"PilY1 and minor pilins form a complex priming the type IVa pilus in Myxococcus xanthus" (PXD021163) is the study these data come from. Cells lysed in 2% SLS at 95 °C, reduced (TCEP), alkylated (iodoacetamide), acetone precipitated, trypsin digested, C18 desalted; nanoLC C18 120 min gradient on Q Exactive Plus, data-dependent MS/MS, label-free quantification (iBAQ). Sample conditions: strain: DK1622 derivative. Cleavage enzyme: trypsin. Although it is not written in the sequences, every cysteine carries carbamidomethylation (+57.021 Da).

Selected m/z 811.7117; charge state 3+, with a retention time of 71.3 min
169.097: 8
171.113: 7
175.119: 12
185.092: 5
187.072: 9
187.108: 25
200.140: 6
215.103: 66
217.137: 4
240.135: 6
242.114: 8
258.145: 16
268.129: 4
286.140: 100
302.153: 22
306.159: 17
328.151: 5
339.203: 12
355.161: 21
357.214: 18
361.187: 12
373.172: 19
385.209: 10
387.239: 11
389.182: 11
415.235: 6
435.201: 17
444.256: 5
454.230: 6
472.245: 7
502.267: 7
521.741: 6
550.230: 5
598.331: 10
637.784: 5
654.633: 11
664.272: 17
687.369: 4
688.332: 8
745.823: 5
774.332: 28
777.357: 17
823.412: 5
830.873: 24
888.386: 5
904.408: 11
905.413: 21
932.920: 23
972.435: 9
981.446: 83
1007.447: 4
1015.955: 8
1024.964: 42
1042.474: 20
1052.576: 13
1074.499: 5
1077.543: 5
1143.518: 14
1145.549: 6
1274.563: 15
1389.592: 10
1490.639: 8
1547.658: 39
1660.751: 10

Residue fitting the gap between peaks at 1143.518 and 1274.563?
Measured gap 131.045 versus residue mass 131.040: a match to methionine (M).

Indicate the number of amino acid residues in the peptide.
Residues: 22.

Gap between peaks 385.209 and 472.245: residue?
The spacing comes out at 87.036. That corresponds to serine (S), residue mass 87.032.

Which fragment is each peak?
* 175.12 = y(1)
* 306.16 = y(2)
* 435.20 = y(3)
* 550.23 = y(4)
* 664.27 = y(5)
* 777.36 = y(6)
* 389.18 = y(6)(2+)
* 905.41 = y(7)
* 1042.47 = y(8)
* 521.74 = y(8)(2+)
* 1143.52 = y(9)
* 1274.56 = y(10)
* 637.78 = y(10)(2+)
* 1389.59 = y(11)
* 1490.64 = y(12)
* 745.82 = y(12)(2+)
* 1547.66 = y(13)
* 774.33 = y(13)(2+)
* 1660.75 = y(14)
* 830.87 = y(14)(2+)
* 904.41 = y(15)(2+)
* 932.92 = y(16)(2+)
* 981.45 = y(17)(2+)
* 1024.96 = y(18)(2+)
* 1074.50 = y(19)(2+)
* 215.10 = b(2)
* 286.14 = b(3)
* 385.21 = b(4)
* 472.25 = b(5)
* 888.39 = y(7)-17
* 972.44 = y(17)-18(2+)
* 1015.96 = y(18)-18(2+)
* 268.13 = b(3)-18
* 454.23 = b(5)-18
* 187.11 = a(2)
* 258.15 = a(3)
* 357.21 = a(4)
* 171.11 = int(AV)
* 185.09 = int(SP)
* 187.07 = int(N[Deamidated]A)
* 242.11 = int(SPG)
* 302.15 = int(PGF)
* 373.17 = int(N[Deamidated]AVS)
* 415.24 = int(PGFI)

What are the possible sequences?
VN[Deamidated]AVSPGFIGTDMTHQINDEMR (confident)